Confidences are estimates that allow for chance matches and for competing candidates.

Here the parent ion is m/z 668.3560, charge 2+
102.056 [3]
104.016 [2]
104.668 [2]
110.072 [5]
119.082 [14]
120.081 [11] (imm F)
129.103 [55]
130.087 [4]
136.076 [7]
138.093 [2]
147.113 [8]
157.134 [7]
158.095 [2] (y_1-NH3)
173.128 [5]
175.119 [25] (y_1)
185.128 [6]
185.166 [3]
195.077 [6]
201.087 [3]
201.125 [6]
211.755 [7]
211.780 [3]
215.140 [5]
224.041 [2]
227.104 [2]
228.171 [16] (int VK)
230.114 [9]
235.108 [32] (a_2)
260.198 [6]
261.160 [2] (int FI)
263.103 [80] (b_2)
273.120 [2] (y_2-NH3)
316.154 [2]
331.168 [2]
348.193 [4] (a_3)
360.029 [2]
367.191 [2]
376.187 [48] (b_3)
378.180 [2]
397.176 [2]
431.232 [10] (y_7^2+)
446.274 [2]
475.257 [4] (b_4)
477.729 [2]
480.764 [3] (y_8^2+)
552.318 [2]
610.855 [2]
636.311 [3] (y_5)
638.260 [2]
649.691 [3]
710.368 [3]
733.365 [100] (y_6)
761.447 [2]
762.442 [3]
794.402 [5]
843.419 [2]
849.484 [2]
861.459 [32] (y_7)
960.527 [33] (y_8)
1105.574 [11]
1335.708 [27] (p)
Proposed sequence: DFIVKPFQADR - 0.99
Formula: C62H94N16O17
Precursor mass error: -0.6 ppm
Intensity explained: 66%
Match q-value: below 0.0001
Source protein: Chemotaxis protein CheY (cheY, P24072)
Residues: 100-110
Taxon: Bacillus subtilis
Neutral mass: 1334.697 Da
Order taken from the database: D1-F2, F7-D10

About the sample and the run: The origin of the sample is Bacillus subtilis subsp. subtilis str. 168. Sample conditions: strain: 168. The protein sample was treated with trypsin for digestion. Recorded on Q Exactive.